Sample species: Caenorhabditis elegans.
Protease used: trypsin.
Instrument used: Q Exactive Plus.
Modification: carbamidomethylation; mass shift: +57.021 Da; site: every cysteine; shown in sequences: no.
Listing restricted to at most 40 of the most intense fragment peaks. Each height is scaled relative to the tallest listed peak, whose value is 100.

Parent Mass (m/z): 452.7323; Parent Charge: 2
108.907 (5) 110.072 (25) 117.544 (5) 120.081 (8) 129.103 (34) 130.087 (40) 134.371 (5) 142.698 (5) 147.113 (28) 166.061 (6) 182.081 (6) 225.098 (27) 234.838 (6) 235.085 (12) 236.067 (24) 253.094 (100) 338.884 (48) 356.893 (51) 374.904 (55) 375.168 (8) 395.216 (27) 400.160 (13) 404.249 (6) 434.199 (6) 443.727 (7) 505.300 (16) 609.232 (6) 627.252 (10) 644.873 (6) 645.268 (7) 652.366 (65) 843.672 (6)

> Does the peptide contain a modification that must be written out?
None to report.

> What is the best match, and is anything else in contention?
DHFTGSLK 99%

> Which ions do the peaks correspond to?
110.072 Imm-H | 120.081 Imm-F | 129.103 y1-H2O | 130.087 y1-NH3 | 147.113 y1 | 225.098 a2 | 235.085 b2-H2O | 253.094 b2 | 395.216 y7²⁺ | 400.160 b3 | 404.249 y4 | 443.727 precursor-H2O²⁺ | 505.300 y5 | 627.252 b6-H2O | 645.268 b6 | 652.366 y6

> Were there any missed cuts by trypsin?
No.

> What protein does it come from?
Mitotic checkpoint serine/threonine-protein kinase bub-1 (bub-1, Q21776), residues 92 to 99.

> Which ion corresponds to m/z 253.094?
The signal at m/z 253.094 is annotated b2: the first 2 residues (DH), charge 1+.

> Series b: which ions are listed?
b2, b3 and b6.